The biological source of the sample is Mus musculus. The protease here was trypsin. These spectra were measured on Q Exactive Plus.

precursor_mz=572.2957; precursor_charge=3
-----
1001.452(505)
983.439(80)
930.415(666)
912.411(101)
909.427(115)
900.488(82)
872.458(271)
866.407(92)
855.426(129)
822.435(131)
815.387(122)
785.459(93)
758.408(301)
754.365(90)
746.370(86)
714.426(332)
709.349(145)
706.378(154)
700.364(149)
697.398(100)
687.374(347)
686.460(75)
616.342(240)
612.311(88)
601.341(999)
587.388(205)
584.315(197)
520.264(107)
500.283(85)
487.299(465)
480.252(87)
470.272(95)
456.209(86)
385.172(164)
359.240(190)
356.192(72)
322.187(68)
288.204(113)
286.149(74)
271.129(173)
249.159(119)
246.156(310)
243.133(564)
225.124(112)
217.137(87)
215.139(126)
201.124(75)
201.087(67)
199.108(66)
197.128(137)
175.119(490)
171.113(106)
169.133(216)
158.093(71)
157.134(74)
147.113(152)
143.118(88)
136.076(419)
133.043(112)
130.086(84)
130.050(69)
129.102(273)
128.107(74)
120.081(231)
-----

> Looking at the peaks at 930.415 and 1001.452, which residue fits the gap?
The interval measures 71.037 and matches alanine (A), residue mass 71.037.

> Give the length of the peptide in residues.
A total of 15 residues.

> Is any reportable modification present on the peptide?
None to report.

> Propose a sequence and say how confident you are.
1. ERLTAEDDALNQIAR (prob. 99%)

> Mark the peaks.
601.34 y5
930.42 b8
1001.45 b9
175.12 y1
487.30 y4
714.43 y6
246.16 y2
584.32 y5-NH3
359.24 y3
700.36 b6
197.13 LT-H2O internal
215.14 LT internal
815.39 b7
912.41 b8-H2O
697.40 y6-NH3
470.27 y4-NH3
785.46 y7
500.28 b4
900.49 y8
983.44 b9-H2O
286.15 b2
356.19 LNQ internal
158.09 y1-NH3
201.09 AE internal

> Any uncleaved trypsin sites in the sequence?
It contains 1, located after R2.

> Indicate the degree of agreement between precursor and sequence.
We calculate m/z 572.2955, so the error is +0.4 ppm.

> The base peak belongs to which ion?
You are looking at y5 at m/z 601.341, which corresponds to the last 5 residues (NQIAR), charge 1+.

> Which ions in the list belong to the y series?
y1, y2, y3, y4, y5, y6, y7 and y8.